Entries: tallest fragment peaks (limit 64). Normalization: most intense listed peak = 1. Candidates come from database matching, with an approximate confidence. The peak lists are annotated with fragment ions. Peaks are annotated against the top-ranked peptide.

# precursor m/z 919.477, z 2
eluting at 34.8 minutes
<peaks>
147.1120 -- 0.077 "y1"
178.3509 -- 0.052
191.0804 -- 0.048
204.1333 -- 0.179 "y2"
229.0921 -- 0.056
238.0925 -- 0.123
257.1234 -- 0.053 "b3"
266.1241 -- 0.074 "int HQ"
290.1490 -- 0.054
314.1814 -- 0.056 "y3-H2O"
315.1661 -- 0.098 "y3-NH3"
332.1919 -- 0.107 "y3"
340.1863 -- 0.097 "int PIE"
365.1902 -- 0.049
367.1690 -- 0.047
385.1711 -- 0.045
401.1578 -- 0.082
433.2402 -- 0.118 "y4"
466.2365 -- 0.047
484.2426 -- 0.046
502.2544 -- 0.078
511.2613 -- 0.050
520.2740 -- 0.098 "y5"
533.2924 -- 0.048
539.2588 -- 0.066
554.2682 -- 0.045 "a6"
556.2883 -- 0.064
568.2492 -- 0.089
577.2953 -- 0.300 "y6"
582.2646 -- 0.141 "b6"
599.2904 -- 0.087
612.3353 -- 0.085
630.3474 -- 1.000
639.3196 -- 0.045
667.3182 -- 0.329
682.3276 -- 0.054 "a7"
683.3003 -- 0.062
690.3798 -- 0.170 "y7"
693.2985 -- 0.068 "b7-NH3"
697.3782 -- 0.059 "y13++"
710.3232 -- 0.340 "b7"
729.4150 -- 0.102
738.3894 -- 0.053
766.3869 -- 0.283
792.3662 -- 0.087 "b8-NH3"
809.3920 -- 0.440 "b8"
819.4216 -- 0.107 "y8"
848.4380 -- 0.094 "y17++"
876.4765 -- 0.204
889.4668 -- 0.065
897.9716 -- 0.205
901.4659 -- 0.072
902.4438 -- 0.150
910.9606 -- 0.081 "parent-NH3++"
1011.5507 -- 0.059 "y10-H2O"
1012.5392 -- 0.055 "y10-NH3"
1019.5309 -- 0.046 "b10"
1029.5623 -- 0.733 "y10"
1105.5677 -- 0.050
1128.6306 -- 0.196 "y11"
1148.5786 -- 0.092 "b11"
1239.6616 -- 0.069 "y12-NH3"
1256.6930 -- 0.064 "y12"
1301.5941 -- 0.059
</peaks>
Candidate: [Carbamyl]-VGGSTHQVPIEIGSTQGK
Probability: 90%
Modified residues: carbamylation on the N-terminus
Theoretical neutral mass: 1836.9330 Da
Matched intensity: 52%
Residues whose order the peaks leave open: S4-T5, P9-I10

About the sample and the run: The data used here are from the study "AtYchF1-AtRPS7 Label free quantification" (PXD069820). The sample comes from Arabidopsis thaliana. Experimental condition: material: whole seedlings; time: 11 days old. Proteins were digested with trypsin. Peptides were fragmented with HCD and the spectra were recorded on Orbitrap Fusion Lumos.